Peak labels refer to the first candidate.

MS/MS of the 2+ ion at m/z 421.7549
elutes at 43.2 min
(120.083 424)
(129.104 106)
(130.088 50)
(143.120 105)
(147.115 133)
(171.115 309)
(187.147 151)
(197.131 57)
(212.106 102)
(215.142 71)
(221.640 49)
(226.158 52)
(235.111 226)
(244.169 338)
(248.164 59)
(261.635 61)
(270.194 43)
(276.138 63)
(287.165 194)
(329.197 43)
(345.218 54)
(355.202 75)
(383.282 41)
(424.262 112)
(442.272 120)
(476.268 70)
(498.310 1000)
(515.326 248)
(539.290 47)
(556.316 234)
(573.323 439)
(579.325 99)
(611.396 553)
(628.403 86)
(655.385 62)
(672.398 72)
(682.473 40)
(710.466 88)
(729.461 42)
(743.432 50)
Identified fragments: 329.20 -> y3+; 476.27 -> y4+; 573.32 -> y5+; 287.17 -> y5++; 672.40 -> y6+; 743.43 -> y7+; 171.12 -> b2+; 143.12 -> a2+; 120.08 -> Imm-F
Putative peptide: VAVPFGPR
Estimated confidence: almost certain, 99%
Could also be: none close
Modified residues: none
Theoretical neutral mass: 841.4810 Da
Bonds covered: 5 of 7
From protein: Replication restart protein PriA (priA, A0A1D2LDI7)
Location: 38-45
Species: Brochothrix thermosphacta
Likely interfering peptide: RLIDIVNPTPK (3+, m/z 422.60): 147.12 -> y1+; 244.17 -> y2+; 345.22 -> y3+; 383.28 -> b3+; 442.27 -> y4+; 498.31 -> b4+; 556.32 -> y5+; 611.40 -> b5+; 655.39 -> y6+; 710.47 -> b6+

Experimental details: The sample: material: bacterial cells; medium: meat simulation medium; time: exponential growth phase. Protease: trypsin. Spectra were recorded on Q Exactive HF-X using HCD fragmentation.